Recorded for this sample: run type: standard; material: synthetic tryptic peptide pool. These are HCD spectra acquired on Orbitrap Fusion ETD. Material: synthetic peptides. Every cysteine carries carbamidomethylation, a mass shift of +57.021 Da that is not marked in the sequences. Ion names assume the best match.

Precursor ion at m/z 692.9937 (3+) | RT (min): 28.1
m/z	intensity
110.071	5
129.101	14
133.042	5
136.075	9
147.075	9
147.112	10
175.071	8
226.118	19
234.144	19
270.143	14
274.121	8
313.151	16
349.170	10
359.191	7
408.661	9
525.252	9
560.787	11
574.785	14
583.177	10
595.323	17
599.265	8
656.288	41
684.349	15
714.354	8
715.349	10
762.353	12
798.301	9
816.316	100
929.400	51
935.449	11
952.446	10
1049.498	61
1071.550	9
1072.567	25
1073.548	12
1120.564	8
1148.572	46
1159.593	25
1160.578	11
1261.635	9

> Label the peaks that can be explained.
147.11 is y1 +K; 234.14 is y2 +S; 349.17 is y3 +D; 599.27 is y5 +SY; 656.29 is y6 +G; 816.32 is y7 +C; 408.66 is y7^2; 929.40 is y8 +I; 175.07 is b2 +SS; 359.19 is b4 +LA; 595.32 is b6 +VH; 935.45 is b10; 1049.50 is b11 +N; 525.25 is b11^2; 1148.57 is b12 +V; 574.79 is b12^2; 129.10 is y1-H2O; 798.30 is y7-H2O; 270.14 is b3-H2O; 147.08 is a2; 1120.56 is a12; 226.12 is int(PAG); 274.12 is int(IC); 110.07 is imm(H); 133.04 is imm(C(cam)); 136.08 is imm(Y)

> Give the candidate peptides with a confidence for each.
SSLAVHPAGDNVICGSYDSK
Posterior probability: 99%
Other contenders: none in contention

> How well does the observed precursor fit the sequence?
The error is +0.5 ppm, given a calculated m/z of 692.9933.

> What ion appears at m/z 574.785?
The signal at m/z 574.785 is annotated b12^2: the first 12 residues (SSLAVHPAGDNV), charge 2+.